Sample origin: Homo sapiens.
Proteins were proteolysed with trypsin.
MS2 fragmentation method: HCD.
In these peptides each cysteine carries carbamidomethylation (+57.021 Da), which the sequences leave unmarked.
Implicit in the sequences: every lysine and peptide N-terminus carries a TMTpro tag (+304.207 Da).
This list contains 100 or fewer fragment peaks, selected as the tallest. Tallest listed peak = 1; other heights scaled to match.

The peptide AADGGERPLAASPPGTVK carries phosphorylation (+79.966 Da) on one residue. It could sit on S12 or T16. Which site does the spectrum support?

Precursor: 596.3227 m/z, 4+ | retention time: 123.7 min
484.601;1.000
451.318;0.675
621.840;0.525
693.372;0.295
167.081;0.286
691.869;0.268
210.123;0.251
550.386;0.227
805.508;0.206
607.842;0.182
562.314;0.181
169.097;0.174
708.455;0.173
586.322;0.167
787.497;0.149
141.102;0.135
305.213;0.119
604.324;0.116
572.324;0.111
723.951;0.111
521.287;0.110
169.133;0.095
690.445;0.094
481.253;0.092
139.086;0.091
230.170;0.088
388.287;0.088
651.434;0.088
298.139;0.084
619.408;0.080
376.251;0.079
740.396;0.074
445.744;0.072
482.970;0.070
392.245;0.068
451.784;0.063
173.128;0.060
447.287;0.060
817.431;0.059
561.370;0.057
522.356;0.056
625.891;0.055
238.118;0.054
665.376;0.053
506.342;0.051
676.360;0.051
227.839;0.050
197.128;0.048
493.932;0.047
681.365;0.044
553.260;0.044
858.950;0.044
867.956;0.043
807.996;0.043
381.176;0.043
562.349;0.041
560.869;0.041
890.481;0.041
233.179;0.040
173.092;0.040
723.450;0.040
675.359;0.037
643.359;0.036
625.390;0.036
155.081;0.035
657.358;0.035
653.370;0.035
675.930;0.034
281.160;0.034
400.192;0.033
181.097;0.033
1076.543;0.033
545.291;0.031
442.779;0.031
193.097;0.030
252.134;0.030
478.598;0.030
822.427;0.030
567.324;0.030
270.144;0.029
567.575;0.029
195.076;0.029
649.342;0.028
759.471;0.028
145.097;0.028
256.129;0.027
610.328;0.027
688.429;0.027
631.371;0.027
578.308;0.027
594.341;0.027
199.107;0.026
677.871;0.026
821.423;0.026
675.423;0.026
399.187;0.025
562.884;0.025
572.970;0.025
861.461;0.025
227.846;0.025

So it is S12: AADGGERPLAAS[Phospho]PPGTVK. The signal assigned to y3 at 651.434, y4 at 708.455 and y5 at 805.508 is compatible with S12 and not with T16.

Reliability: near certain
Peaks accounted for:
  238.118 int PGT-H2O
  252.134 int PPG
  256.129 int PGT
  305.213 intact tag
  376.251 b1
  400.192 int GGER
  442.779 y6-H2O++
  447.287 b2
  451.318 y1
  451.784 y6++
  481.253 b7++
  550.386 y2
  562.314 b3
  586.322 b9++
  621.840 b10++
  651.434 y3
  657.358 b11++
  676.360 b5
  690.445 y4-H2O
  691.869 b12-H3PO4++
  708.455 y4
  740.396 b13-H3PO4++
  787.497 y5-H2O
  805.508 y5
  817.431 b15-H3PO4++
  867.956 b16-H3PO4++